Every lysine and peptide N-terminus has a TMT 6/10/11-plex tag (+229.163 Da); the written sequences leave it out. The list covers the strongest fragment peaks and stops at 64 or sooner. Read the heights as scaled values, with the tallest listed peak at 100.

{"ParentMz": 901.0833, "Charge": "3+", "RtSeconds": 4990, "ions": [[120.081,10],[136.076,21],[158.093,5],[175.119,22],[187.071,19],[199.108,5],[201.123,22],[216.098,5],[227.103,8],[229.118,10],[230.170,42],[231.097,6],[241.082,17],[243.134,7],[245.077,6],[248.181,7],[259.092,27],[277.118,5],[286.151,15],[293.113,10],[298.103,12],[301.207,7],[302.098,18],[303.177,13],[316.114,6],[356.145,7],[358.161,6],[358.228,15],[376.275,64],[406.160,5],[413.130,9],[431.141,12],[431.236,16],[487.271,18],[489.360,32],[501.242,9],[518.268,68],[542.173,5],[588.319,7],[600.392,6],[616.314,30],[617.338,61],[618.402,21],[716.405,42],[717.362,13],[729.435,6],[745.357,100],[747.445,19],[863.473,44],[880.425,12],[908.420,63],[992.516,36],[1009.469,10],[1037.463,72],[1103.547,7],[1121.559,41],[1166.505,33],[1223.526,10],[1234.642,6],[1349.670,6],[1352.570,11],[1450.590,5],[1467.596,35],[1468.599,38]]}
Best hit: QEEEYEEGEDIEEFVVSQQR
Match confidence: 99%
Theoretical neutral mass: 2700.2242 Da
Mass error: +1.4 ppm
Cleavages seen: 19 of 19
From protein: Titin (sls, Q9I7U4)
Residues: 16181-16200
Residues whose order the peaks leave open: none
Assignments:
745.357 → b4
1037.463 → b6
518.268 → y4
908.420 → b5
617.338 → y5
863.473 → y7
716.405 → y6
230.170 → whole tag
1121.559 → y9
1468.599 → b10 isotope
992.516 → y8
1467.596 → b10
1166.505 → b7
616.314 → b3
259.092 → int(EE)
175.119 → y1
201.123 → int(DI-CO)
136.076 → Y immonium
187.071 → int(EG)
487.271 → b2
302.098 → int(GED)
241.082 → int(EE-H2O)
431.236 → y3
358.228 → b1
286.151 → y2-NH3
303.177 → y2
717.362 → a4
880.425 → a5
298.103 → int(EEG-H2O)
431.141 → int(EGED)
1352.570 → b9
120.081 → F immonium
1223.526 → b8
293.113 → int(EY)
1009.469 → a6
229.118 → int(DI)
501.242 → y4-NH3
243.134 → int(IE)
1103.547 → y9-H2O
588.319 → a3
1349.670 → y11
231.097 → int(EE-CO)
1234.642 → y10
245.077 → int(ED)
358.161 → int(EDI)
316.114 → int(EEG)
277.118 → int(EF)
158.093 → y1-NH3
406.160 → int(EEF)
216.098 → int(SQ)

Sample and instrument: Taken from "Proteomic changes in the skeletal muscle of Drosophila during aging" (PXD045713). The material is from Drosophila melanogaster. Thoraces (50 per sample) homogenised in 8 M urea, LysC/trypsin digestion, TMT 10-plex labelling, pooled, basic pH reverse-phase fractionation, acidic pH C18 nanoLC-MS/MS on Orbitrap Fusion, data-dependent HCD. Sample conditions: run type: fraction series; strain: w1118; material: thorax (skeletal muscle), male; mixed conditions: age 1 week and 8 weeks; fraction: 13. The peptides result from digestion with trypsin. These are HCD spectra acquired on Orbitrap Fusion.